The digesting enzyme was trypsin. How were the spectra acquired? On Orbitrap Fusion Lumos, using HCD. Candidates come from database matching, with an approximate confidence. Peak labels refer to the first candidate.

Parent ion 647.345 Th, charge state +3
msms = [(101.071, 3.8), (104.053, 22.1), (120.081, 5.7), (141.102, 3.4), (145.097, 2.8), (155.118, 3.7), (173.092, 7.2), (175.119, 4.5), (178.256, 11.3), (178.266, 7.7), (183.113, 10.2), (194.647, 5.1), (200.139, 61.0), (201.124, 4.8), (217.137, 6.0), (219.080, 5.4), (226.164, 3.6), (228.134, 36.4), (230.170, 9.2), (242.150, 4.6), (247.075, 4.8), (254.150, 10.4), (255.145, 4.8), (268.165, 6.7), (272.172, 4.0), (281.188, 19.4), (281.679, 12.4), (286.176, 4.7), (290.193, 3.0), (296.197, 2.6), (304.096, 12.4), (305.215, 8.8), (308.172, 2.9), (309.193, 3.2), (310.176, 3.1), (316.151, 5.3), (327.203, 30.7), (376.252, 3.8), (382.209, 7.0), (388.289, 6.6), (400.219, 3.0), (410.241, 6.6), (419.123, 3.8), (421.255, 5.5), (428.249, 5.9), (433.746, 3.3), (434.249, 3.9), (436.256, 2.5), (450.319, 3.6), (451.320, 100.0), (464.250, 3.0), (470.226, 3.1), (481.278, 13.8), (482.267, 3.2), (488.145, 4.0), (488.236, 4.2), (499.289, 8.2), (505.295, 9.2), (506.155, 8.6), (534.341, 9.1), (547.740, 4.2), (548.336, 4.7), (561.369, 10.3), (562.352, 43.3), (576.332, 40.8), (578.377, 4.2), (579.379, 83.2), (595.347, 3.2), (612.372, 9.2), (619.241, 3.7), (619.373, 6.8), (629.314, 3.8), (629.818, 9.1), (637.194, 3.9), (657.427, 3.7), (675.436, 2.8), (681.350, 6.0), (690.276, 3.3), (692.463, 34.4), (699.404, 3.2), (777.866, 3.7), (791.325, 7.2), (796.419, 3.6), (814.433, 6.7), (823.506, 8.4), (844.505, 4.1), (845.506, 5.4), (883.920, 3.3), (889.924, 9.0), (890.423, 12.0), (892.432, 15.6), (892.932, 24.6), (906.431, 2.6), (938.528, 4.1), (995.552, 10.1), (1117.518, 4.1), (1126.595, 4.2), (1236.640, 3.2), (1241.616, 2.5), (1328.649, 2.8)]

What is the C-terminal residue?
K = lysine.

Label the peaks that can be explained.
451.320,y1 +K[+304.2071]
226.164,y1++
579.379,y2 +Q
290.193,y2++
692.463,y3 +L
823.506,y4 +M
938.528,y5 +D
995.552,y6 +G
1126.595,y7 +M
1241.616,y8 +D
1328.649,y9 +S
228.134,b2 +NL
327.203,b3 +V
428.249,b4 +T
499.289,b5 +A
612.372,b6 +L
699.404,b7 +S
814.433,b8 +D
1117.518,b11 +MGD
561.369,y2-H2O
562.352,y2-NH3
281.679,y2-NH3++
675.436,y3-NH3
309.193,b3-H2O
310.176,b3-NH3
410.241,b4-H2O
481.278,b5-H2O
595.347,b6-NH3
796.419,b8-H2O
200.139,a2
145.097,int TA-CO
173.092,int TA
183.113,int VT-H2O
201.124,int VT
219.080,int DM-CO
242.150,int LQ
247.075,int DM
268.165,int TAL-H2O
286.176,int TAL
304.096,int DMG
316.151,int LSD
419.123,int DMGD
101.071,immonium Q
104.053,immonium M
305.215,intact tag

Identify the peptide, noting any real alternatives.
NLVTALSDMGDMLQK[+304.2071]
Certainty: 99%
Competing matches: none found

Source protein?
Collagen alpha-1(XV) chain (Col15a1, O35206), residues 1112 to 1126.

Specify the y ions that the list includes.
y1, y2, y3, y4, y5, y6, y7, y8 and y9.

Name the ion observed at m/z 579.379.
m/z 579.379 = y2; the last 2 residues (QK), charge 1+.

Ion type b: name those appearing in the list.
b2, b3, b4, b5, b6, b7, b8 and b11.